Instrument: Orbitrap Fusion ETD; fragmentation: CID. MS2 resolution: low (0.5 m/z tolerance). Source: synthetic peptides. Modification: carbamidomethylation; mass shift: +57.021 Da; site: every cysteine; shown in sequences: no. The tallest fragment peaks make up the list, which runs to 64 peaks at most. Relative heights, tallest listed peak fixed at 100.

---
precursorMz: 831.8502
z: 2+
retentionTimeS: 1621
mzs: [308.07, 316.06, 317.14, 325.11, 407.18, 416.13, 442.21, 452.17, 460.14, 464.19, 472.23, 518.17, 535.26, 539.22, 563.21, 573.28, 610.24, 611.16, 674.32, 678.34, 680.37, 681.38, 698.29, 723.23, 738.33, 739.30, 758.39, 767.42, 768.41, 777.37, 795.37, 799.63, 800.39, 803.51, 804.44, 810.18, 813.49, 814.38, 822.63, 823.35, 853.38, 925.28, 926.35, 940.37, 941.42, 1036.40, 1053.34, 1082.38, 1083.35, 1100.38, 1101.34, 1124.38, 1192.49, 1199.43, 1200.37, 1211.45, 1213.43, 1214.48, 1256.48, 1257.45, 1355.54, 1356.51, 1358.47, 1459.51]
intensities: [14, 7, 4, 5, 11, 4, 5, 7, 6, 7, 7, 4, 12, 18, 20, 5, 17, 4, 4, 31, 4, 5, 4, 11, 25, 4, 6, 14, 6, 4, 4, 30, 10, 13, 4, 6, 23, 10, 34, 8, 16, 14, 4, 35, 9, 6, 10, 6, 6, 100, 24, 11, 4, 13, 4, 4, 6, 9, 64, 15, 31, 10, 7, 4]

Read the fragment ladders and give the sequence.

Precursor: m/z 831.8502; charge: 2+; neutral mass: 1661.686 Da.

From a start of water plus a proton (19.018), the y ions read from the C-terminal end:
y ion 452.17: +433.15 = an unread stretch
y ion 539.22: +87.05 = S
y ion 610.24: +71.02 = A
y ion 681.38: +71.14 = A
y ion 738.33: +56.95 = G
y ion 853.38: +115.05 = D
y ion 940.37: +86.99 = S
y ion 1100.38: +160.01 = C(+57.02)
y ion 1199.43: +99.05 = V
y ion 1256.48: +57.05 = G
y ion 1355.54: +99.06 = V
Subtracting the last y ion from MH+: 307.15 = a gap, perhaps C(+57.02) + F, or C(+57.02) + M(+15.99)

b series, reading in from the N-terminus, initial value a proton (1.007):
b2 308.07: +307.06 = a gap, perhaps C(+57.02) + F, or C(+57.02) + M(+15.99)
b3 407.18: +99.11 = V
b4 464.19: +57.01 = G
b5 563.21: +99.02 = V
b6 723.23: +160.02 = C(+57.02)
b7 810.18: +86.95 = S
b8 925.28: +115.10 = D
b ion 1053.34: +128.06 = a gap, perhaps K/Q, or A + G
b ion 1124.38: +71.04 = A
b ion 1211.45: +87.07 = S
b ion 1358.47: +147.02 = maybe F, or M(+15.99)
b ion 1459.51: +101.04 = T
MH+ minus water minus the last b ion: 185.17 = a gap, perhaps A + N, or G + K/Q

Together the steps give <307.06>VGVCSDGAAS<147.02>T<185.17>, with each open stretch written as its mass.

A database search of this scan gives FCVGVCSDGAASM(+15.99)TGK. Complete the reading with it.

Gap 307.06 -> FC(+57.02) (307.099)
Gap 147.02 -> M(+15.99) (147.035)
Gap 185.17 -> GK (185.116)
The whole peptide comes to 1661.685 Da, against 1661.686 measured.

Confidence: near certain, 99%
Fragment matches:
- 452.17: y4
- 539.22: y5
- 610.24: y6
- 681.38: y7
- 738.33: y8
- 853.38: y9
- 940.37: y10
- 1100.38: y11
- 1199.43: y12
- 1256.48: y13
- 1355.54: y14
- 678.34: y14²⁺
- 758.39: y15²⁺
- 308.07: b2
- 407.18: b3
- 464.19: b4
- 563.21: b5
- 723.23: b6
- 810.18: b7
- 925.28: b8
- 1053.34: b10
- 1124.38: b11
- 1211.45: b12
- 1358.47: b13
- 1459.51: b14
- 1082.38: y11-H2O
- 535.26: a5
- 822.63: parent-H2O²⁺
- 611.16: y6 13C
- 739.30: y8 13C
- 926.35: b8 13C
- 941.42: y10 13C
- 1101.34: y11 13C
- 1200.37: y12 13C
- 1257.45: y13 13C
- 1356.51: y14 13C